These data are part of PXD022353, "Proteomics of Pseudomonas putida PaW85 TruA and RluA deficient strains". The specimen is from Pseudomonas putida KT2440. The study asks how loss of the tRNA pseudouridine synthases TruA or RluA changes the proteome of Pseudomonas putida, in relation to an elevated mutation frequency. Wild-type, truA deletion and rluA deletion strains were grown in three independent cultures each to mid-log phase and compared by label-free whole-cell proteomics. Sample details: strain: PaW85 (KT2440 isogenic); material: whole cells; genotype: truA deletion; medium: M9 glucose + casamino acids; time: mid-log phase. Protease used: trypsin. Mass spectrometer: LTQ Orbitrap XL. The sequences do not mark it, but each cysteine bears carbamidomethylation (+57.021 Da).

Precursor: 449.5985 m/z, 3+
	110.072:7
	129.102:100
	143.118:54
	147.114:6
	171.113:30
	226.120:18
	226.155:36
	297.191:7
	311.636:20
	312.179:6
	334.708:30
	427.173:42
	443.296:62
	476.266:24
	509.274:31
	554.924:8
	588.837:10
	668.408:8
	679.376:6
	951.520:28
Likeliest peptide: VAPKPADPQPAKK
Certainty: fairly high
Precursor mass error: +1.4 ppm
Share of listed intensity explained: 85%
Bond coverage: 5 of 12
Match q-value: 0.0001
Neutral mass: 1345.774 Da
Ion assignments:
y1-H2O+ 129.102
y4+ 443.296
a2+ 143.118
PK internal 226.155
PKPAD internal 509.274
b2+ 171.113
y6++ 334.708
y9+ 951.520
y9++ 476.266
PQ internal 226.120
y11++ 588.837
y6+ 668.408
APK internal 297.191
y1+ 147.114
b7+ 679.376